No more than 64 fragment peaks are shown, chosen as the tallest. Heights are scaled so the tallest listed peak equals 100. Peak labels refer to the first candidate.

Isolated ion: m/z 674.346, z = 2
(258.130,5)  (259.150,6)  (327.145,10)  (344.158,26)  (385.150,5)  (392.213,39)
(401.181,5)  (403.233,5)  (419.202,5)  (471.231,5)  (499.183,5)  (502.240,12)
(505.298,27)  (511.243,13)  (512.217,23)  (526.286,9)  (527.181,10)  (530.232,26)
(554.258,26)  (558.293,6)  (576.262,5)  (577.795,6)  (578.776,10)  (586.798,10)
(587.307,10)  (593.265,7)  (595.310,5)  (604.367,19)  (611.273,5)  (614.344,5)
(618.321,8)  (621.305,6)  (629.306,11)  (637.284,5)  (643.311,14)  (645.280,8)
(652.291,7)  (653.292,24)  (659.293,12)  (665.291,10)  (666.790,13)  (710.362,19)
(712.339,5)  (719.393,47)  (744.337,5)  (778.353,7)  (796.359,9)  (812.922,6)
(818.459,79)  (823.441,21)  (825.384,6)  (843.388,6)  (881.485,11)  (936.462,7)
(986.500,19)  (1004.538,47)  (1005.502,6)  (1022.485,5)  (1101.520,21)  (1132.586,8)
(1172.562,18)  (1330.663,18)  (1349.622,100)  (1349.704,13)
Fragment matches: y4 (392.21), y5 +I (505.30), y6 +V (604.37), y7 +D (719.39), y8 +V (818.46), y9 +W (1004.54), y10 +Q (1132.59), y11^2 +G (595.31), b4 (344.16), b5 +W (530.23), b6 +V (629.31), b7 +D (744.34), b8 +V (843.39), y10-17^2 (558.29), y11-17^2 (586.80), b5-18 (512.22), b8-18 (825.38), a5 (502.24), internal-WVD (401.18), internal-GQWV (471.23)
Hits:
1) SAGQWVDVIGTSK (prob. 99%)
Monoisotopic mass: 1346.6830 Da
Explained intensity: 43%
Backbone bonds with an ion: 8 of 12
From protein: Large ribosomal subunit protein uL3 (rplC, B2UMU0)
Species: Akkermansia muciniphila
Neutral mass: 1346.677 Da
Residues the ladder does not order: S1-A2, G10-K13

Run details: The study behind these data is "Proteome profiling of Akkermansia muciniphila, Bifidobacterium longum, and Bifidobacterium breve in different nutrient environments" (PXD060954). The sample is from Akkermansia muciniphila ATCC BAA-835. Proteolysis: trypsin. The data come from timsTOF Pro.